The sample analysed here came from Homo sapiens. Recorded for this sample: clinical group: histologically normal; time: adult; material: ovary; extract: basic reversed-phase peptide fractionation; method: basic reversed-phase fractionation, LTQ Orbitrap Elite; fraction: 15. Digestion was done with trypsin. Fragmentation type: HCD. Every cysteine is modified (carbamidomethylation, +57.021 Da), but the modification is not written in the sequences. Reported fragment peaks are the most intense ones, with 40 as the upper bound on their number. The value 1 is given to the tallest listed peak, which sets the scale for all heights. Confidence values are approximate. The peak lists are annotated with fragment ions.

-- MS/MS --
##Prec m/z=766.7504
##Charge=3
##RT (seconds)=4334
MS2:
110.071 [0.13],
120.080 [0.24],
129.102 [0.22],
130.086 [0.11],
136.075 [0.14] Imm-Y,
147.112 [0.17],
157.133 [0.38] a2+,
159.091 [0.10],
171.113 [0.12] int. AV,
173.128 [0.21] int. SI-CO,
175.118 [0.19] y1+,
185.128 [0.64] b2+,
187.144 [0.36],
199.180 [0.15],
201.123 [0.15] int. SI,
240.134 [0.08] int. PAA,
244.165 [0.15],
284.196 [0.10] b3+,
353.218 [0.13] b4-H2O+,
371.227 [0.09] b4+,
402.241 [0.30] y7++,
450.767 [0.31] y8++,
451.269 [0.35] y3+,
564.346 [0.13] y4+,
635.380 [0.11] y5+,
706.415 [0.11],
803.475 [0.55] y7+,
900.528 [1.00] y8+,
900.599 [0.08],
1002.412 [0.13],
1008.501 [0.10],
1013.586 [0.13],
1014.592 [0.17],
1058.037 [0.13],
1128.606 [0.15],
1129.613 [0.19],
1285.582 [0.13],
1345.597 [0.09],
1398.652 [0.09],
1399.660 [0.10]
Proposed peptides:
- IAVSIEDEANKDLPPAALLYR 0.99
Modified residues: none | Theoretical neutral mass: 2297.2267 Da | Matched intensity: 61% | Backbone bonds with an ion: 9 of 20 | Observed mass: 2297.229 Da | Residues whose order the peaks leave open: I1-A2, I5-L13, P15-A16, L19-Y20